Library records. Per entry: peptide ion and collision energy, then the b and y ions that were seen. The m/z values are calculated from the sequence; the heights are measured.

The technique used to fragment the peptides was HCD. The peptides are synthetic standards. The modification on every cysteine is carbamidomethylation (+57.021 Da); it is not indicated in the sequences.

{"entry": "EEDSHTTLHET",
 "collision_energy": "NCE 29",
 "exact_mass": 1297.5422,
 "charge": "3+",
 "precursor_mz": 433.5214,
 "mz_array": [120.066, 249.108, 259.092, 351.177, 386.167, 419.706, 463.222, 499.251, 520.736, 525.728, 585.257, 600.299, 701.346],
 "intensity_array": [33, 15, 9, 8, 56, 37, 67, 22, 100, 29, 15, 32, 60],
 "label": ["y1", "y2", "b2", "y6 2+", "y3", "y7 2+", "y8 2+", "y4", "y9 2+", "b9 2+", "y10 2+", "y5", "y6"]}

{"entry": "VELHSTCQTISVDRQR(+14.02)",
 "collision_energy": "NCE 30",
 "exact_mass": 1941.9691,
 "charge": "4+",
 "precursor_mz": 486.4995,
 "mz_array": [189.135, 229.118, 237.151, 387.714, 444.257, 473.294, 479.261, 494.780, 534.599, 558.810, 566.293, 572.293, 615.307, 638.825, 667.341, 689.349, 732.865, 801.394],
 "intensity_array": [17, 18, 26, 45, 59, 9, 3, 91, 66, 37, 11, 17, 15, 23, 4, 26, 100, 15],
 "label": ["y1", "b2", "y3 2+", "y6 2+", "y7 2+", "y3", "b4", "y8 2+", "y13 3+", "y9 2+", "b5", "y14 3+", "y15 3+", "y10 2+", "b6", "y11 2+", "y12 2+", "y13 2+"]}

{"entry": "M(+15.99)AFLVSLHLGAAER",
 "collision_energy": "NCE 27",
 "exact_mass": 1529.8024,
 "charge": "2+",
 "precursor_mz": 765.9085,
 "mz_array": [175.119, 219.080, 304.162, 366.148, 375.199, 446.236, 477.262, 479.232, 503.257, 526.796, 578.301, 583.338, 616.341, 656.872, 665.333, 692.391, 753.400, 778.417, 866.484, 915.476, 953.516, 1028.560, 1052.585, 1156.618, 1165.669, 1312.737, 1356.698, 1383.774],
 "intensity_array": [7, 29, 1, 53, 5, 4, 4, 23, 26, 8, 12, 10, 20, 27, 4, 5, 53, 1, 19, 8, 100, 8, 59, 5, 37, 13, 2, 2],
 "label": ["y1", "b2", "y2", "b3", "y3", "y4", "y9 2+", "b4", "y5", "y10 2+", "b5", "y11 2+", "y6", "y12 2+", "b6", "y13 2+", "y7", "b7", "y8", "b8", "y9", "b9", "y10", "b11", "y11", "y12", "b13", "y13"]}

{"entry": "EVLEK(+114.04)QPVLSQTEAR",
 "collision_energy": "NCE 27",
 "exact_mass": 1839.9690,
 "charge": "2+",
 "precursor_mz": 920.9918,
 "mz_array": [175.119, 229.118, 246.156, 342.202, 375.199, 471.245, 476.246, 604.305, 685.873, 691.337, 713.383, 750.394, 798.417, 804.421, 806.936, 841.441, 903.489, 1000.542, 1037.563, 1128.601, 1150.647, 1370.739, 1499.781],
 "intensity_array": [2, 6, 3, 3, 1, 4, 4, 4, 7, 15, 8, 5, 1, 14, 9, 12, 5, 100, 3, 30, 3, 9, 4],
 "label": ["y1", "b2", "y2", "b3", "y3", "b4", "y4", "y5", "y11 2+", "y6", "b5", "y12 2+", "b13 2+", "y7", "y13 2+", "b6", "y8", "y9", "b8", "y10", "b9", "y11", "y12"]}

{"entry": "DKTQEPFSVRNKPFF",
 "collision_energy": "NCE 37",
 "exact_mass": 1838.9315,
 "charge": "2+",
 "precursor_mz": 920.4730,
 "mz_array": [166.086, 244.129, 313.155, 345.177, 410.207, 473.235, 538.302, 602.278, 619.838, 684.359, 808.446, 846.399, 907.515, 994.547, 1141.615, 1238.668, 1367.711, 1430.739, 1495.769, 1596.817],
 "intensity_array": [3, 24, 12, 18, 17, 5, 3, 7, 4, 3, 9, 2, 5, 14, 7, 100, 12, 4, 4, 3],
 "label": ["y1", "b2", "y2", "b3", "y3", "b4", "y4", "b5", "y10 2+", "y11 2+", "y6", "b7", "y7", "y8", "y9", "y10", "y11", "b12", "y12", "y13"]}

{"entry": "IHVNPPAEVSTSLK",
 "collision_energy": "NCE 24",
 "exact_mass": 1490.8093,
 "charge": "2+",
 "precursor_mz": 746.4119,
 "mz_array": [147.113, 251.150, 260.197, 347.229, 350.219, 464.262, 514.785, 535.309, 561.314, 621.340, 634.377, 689.870, 729.404, 763.420, 834.457, 858.447, 931.509, 957.515, 1028.562, 1142.605, 1241.674, 1345.711],
 "intensity_array": [2, 100, 2, 2, 79, 77, 9, 4, 4, 1, 3, 43, 3, 2, 1, 2, 12, 3, 100, 70, 73, 1],
 "label": ["y1", "b2", "y2", "y3", "b3", "b4", "y10 2+", "y5", "b5", "y12 2+", "y6", "y13 2+", "b7", "y7", "y8", "b8", "y9", "b9", "y10", "y11", "y12", "b13"]}

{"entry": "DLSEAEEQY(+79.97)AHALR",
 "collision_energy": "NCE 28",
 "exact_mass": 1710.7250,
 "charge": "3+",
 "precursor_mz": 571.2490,
 "mz_array": [175.119, 229.118, 359.240, 496.299, 534.237, 567.336, 598.758, 634.277, 698.798, 742.314, 810.366, 938.424],
 "intensity_array": [25, 35, 8, 21, 25, 14, 23, 78, 19, 100, 19, 17],
 "label": ["y1", "b2", "y3", "y4", "y8 2+", "y5", "y9 2+", "y10 2+", "y11 2+", "y12 2+", "y6", "y7"]}